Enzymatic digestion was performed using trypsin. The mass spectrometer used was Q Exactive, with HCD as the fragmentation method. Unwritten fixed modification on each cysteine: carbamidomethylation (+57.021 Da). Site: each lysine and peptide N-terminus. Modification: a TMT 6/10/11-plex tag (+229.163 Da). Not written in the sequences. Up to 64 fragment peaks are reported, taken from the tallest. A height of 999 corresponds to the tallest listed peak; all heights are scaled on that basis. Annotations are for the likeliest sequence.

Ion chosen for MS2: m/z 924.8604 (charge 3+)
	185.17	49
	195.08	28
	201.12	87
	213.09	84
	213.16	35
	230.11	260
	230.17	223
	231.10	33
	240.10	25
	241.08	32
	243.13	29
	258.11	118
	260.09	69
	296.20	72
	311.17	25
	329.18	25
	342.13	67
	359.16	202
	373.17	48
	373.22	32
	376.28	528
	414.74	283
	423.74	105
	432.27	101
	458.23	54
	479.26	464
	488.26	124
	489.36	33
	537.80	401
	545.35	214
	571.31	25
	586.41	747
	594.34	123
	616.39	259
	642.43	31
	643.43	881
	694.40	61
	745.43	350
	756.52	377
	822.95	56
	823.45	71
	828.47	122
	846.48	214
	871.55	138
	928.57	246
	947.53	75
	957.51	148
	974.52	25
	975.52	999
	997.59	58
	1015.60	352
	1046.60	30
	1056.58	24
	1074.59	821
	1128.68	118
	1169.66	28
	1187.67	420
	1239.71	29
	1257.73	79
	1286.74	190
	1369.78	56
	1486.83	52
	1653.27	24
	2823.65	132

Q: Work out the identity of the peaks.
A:
376.28: y1
489.36: y2
586.41: y3
643.43: y4
756.52: y5
871.55: y6
928.57: y7
1015.60: y8
1128.68: y9
1257.73: y10
1486.83: y12
432.27: b2
545.35: b3
616.39: b4
745.43: b5
846.48: b6
975.52: b7
1074.59: b8
1187.67: b9
1286.74: b10
997.59: y8-H2O
1239.71: y10-H2O
828.47: b6-H2O
957.51: b7-H2O
1056.58: b8-H2O
1169.66: b9-H2O
1369.78: b11-H2O
947.53: a7
1046.60: a8
185.17: int. VL-CO
201.12: int. VT
213.09: int. ET-H2O
213.16: int. VL
230.11: int. TQ
231.10: int. ET
240.10: int. QE-H2O
243.13: int. EI
258.11: int. QE
260.09: int. SGD
311.17: int. VTQ-H2O
329.18: int. VTQ
359.16: int. TQE
373.17: int. ISGD
458.23: int. VTQE
230.17: cleaved tag

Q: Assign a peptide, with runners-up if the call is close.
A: TTIAETEVLVTQEISGDLGPLK
Confidence: secure, 99%

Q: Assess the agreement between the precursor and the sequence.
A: The theoretical m/z is 924.8597, which gives an error of +0.7 ppm.

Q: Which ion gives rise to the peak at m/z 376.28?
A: Identity of m/z 376.28: y1 - the last residue (K), charge 1+.

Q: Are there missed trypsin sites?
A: None.

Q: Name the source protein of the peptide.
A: EH domain-binding protein 1-like protein 1 (EHBP1L1, Q8N3D4), residues 668 to 689.